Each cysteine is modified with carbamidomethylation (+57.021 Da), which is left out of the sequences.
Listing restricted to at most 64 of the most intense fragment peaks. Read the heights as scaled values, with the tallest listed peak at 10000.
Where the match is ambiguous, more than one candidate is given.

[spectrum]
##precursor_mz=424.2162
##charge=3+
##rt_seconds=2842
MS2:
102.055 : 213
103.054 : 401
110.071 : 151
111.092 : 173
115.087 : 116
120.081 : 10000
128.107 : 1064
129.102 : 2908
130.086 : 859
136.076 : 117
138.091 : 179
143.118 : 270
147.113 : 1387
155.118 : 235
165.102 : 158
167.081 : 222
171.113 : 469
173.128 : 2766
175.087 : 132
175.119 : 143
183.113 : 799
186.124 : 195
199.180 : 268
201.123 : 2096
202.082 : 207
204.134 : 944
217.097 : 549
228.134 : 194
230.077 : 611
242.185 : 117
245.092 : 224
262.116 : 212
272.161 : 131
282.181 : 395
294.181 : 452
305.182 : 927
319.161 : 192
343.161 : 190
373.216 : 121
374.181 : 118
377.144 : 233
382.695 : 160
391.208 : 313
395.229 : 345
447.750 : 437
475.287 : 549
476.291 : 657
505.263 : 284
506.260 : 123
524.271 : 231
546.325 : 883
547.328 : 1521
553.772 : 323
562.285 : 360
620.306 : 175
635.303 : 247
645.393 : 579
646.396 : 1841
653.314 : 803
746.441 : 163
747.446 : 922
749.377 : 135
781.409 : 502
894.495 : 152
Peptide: FNDLKEETFK [0.99]
Monoisotopic mass: 1269.6241 Da | Backbone bonds with an ion: 9 of 9 | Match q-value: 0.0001 | Organism: Taeniopygia guttata | Neutral mass: 1269.627 Da | Order not fixed by the main ion series: none
Ion assignments:
102.055: E immonium
120.081: F immonium
129.102: y1-18
130.086: y1-17
147.113: y1
202.082: internal ND-28
230.077: internal ND
242.185: internal LK
245.092: b2-17
262.116: b2
294.181: y2
343.161: internal NDL
377.144: b3
382.695: y6-17^2
391.208: y6^2
395.229: y3
447.750: y7^2
505.263: y8^2
506.260: y4-18
524.271: y4
562.285: y9^2
635.303: y5-18
653.314: y5
781.409: y6
894.495: y7
Probably mixed in: VTVAGLTGK (2+), giving b2 201.123, y2 204.134, y3 305.182, y5 475.287, y6 546.325, y7 645.393, y8 746.441

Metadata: Source organism: Taeniopygia guttata. The study characterises the germline-restricted chromosome (GRC) of the zebra finch and tests whether GRC-linked gene paralogs are translated. Testes from seven males and ovaries from two females were analysed by gel-fractionated shotgun proteomics, searching for peptides specific to GRC-linked versus autosomal paralogs. Recorded for this sample: run type: fraction series; extract: RIPA buffer protein extract, SDS-PAGE in-gel tryptic digest. Digest: trypsin. Fragmentation was carried out by HCD, with Q Exactive as the instrument.